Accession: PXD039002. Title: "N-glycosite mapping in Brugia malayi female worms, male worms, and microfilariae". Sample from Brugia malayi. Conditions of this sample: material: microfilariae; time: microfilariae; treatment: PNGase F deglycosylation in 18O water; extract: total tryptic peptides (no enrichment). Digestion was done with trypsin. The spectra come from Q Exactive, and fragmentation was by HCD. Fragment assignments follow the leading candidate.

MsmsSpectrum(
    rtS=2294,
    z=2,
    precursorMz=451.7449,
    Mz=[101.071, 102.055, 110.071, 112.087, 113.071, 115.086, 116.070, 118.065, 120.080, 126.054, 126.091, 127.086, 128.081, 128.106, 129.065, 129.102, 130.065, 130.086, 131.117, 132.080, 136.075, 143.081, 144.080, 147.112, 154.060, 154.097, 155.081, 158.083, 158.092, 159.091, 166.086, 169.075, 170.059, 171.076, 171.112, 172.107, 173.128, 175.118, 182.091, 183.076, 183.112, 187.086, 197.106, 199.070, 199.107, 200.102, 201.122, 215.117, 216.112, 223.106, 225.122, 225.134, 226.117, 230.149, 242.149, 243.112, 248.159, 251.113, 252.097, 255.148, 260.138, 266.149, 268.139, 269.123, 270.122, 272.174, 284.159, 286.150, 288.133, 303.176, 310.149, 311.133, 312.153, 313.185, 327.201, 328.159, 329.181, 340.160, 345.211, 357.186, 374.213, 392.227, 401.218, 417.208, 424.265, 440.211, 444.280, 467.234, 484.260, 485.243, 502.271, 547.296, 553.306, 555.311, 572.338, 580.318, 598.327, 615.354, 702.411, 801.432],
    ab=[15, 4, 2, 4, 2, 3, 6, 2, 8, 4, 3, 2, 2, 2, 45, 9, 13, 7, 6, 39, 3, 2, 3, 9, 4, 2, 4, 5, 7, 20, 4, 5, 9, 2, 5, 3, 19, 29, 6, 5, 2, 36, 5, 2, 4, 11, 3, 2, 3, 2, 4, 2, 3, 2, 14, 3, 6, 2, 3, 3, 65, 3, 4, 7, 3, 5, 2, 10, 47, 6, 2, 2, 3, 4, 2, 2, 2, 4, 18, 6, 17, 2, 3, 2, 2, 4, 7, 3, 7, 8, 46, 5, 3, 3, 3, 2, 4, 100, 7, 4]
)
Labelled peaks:
175.118 y1
303.176 y2
374.213 y3
502.271 y4
615.354 y5
801.432 y6
288.133 b2
401.218 b3
158.092 y1-NH3
286.150 y2-NH3
357.186 y3-NH3
484.260 y4-H2O
485.243 y4-NH3
598.327 y5-NH3
270.122 b2-H2O
260.138 a2
172.107 internal QA-CO
200.102 internal QA
242.149 internal IQ
313.185 internal IQA
328.159 internal QAQ
101.071 Q immonium
112.087 R-NH3 immonium
159.091 W immonium
Suggested sequence: TWIQAQR
Conf.: 99%
Calculated monoisotopic mass: 901.4770 Da
Error: -1.9 ppm
Share of listed intensity explained: 50%
Cleavages seen: 6 of 6
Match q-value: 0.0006
Protein's organism: Brugia malayi
Neutral mass: 901.475 Da
Order not shown by the fragments: none